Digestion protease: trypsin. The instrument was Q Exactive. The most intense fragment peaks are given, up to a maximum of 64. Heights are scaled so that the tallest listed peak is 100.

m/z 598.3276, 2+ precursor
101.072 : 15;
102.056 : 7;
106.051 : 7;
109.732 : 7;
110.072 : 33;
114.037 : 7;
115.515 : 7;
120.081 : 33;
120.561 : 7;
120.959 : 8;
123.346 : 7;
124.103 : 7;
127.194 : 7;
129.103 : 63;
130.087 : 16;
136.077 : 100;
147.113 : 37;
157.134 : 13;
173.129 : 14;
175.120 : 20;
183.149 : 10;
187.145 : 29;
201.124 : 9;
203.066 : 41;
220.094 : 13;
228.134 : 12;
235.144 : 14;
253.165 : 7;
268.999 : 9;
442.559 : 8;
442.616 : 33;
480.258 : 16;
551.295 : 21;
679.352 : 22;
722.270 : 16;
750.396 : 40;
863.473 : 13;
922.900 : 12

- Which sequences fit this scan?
    TLQHAQALLNS 99%

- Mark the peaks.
  y2-NH3: 203.066
b7: 750.396
imm(H): 110.072
a2: 187.145
b6: 679.352
b5: 551.295
b4: 480.258
imm(Q): 101.072
b8: 863.473
y2: 220.094
y1: 106.051

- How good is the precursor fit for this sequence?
  The calculated m/z comes out at 598.3251, for an error of +4.1 ppm.

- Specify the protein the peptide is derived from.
  Enoyl-[acyl-carrier-protein] reductase FabK (FUT82_07600, A0AAE6IV95, Treponema phagedenis), residues 304 to 314 (other genes whose proteins hold it: 1).

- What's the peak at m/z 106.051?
  m/z 106.051 = y1; the last residue (S), charge 1+.